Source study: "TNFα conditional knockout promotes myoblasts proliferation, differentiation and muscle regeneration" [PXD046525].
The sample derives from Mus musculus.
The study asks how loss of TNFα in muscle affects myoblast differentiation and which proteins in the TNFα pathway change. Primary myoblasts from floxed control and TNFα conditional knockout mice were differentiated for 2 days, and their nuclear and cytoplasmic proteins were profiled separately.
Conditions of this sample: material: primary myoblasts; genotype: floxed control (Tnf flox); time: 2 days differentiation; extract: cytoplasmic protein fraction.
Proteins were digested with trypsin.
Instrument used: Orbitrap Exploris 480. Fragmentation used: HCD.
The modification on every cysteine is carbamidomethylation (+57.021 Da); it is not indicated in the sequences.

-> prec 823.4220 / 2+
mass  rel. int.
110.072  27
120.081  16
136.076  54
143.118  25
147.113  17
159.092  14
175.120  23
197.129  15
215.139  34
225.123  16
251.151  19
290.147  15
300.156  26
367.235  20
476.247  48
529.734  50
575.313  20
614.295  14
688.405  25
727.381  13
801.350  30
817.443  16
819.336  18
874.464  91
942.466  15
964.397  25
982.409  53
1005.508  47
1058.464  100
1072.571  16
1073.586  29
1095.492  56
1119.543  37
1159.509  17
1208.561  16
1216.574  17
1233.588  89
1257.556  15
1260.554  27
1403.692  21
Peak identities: 175.120 = y1; 215.139 = a2; 225.123 = b2-H2O; 290.147 = y2; 300.156 = b3; 476.247 = y4; 575.313 = y5; 688.405 = y6; 817.443 = y7; 874.464 = y8; 1005.508 = y9; 1119.543 = y10; 1216.574 = y11-NH3; 1233.588 = y11; 1403.692 = y13
Proposed sequence: ELGINNMGELVSVDR
Assignment confidence: good
Modifications: none
Elemental formula: C68H116N20O25S
Monoisotopic mass: 1644.8141 Da
Mass error: +9.3 ppm
Matched intensity: 43%
Bonds covered: 12 of 14
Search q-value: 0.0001
Observed mass: 1644.829 Da
Further peaks fit a co-eluting peptide: LHFSCSSYLITTPCYSDAFAK, charge 3, m/z 823.38; its peaks: 147.113 = y1; 251.151 = b2; 982.409 = b8; 1058.464 = y9; 1095.492 = b9; 1159.509 = y10; 1260.554 = y11